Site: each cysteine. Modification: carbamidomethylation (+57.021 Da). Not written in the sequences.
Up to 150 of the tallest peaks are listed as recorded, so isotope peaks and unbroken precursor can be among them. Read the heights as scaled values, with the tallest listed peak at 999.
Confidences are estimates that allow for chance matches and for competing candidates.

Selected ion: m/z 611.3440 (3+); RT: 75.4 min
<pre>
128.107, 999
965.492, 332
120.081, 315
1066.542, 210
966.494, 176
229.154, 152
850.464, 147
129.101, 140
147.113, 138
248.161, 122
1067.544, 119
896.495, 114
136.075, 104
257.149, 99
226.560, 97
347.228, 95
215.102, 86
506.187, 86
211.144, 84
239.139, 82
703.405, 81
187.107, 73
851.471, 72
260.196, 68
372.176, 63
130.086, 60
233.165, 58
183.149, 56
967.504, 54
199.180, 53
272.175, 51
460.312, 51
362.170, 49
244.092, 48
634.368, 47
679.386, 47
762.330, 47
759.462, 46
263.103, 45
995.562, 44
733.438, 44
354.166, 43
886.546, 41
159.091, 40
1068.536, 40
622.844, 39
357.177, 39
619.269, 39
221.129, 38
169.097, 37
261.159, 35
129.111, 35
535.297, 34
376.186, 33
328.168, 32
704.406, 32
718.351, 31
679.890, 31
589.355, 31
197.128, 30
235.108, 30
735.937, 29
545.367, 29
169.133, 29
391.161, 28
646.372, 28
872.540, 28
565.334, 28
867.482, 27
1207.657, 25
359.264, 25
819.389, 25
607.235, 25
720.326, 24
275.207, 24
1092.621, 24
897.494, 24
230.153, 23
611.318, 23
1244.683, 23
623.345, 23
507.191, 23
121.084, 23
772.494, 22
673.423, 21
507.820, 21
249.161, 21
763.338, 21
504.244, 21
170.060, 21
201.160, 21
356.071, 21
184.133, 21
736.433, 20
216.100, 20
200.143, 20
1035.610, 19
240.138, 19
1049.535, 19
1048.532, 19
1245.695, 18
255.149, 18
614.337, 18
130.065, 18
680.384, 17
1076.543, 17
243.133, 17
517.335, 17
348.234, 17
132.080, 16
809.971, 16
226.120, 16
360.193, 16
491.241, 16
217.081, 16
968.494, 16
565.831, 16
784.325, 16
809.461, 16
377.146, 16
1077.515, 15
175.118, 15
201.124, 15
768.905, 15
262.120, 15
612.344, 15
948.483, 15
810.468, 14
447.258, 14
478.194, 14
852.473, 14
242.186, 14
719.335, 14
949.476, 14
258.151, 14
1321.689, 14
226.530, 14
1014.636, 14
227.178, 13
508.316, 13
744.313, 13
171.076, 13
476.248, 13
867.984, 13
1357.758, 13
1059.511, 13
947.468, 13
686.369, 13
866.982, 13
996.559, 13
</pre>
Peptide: VDFLIDDKNVQSVVIK
Probability: 99%
Mods: none | Bonds covered: 14 of 15 | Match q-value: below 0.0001 | Precursor neutral mass: 1831.010 Da
Matched peaks: 147.11 y1+; 260.20 y2+; 359.26 y3+; 545.37 y5+; 673.42 y6+; 772.49 y7+; 886.55 y8+; 1014.64 y9+; 507.82 y9++; 565.33 y10++; 1244.68 y11+; 622.84 y11++; 1357.76 y12+; 679.39 y12++; 735.94 y13++; 809.46 y14++; 866.98 y15++; 215.10 b2+; 362.17 b3+; 129.10 y1-H2O+; 130.09 y1-NH3+; 242.19 y2-H2O+; 614.34 y11-NH3++; 187.11 a2+; 120.08 imm. F; 121.08 imm. F 13C; 565.83 y10++ 13C; 623.35 y11++ 13C; 679.89 y12++ 13C; 736.43 y13++ 13C; 1245.70 y11+ 13C

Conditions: Species sampled: Fervidobacterium pennivorans DSM 9078. Sample details: strain: DSM 9078; genome: CP003260. Enzyme used for proteolysis: trypsin. The mass spectrometer was Orbitrap Exploris 480.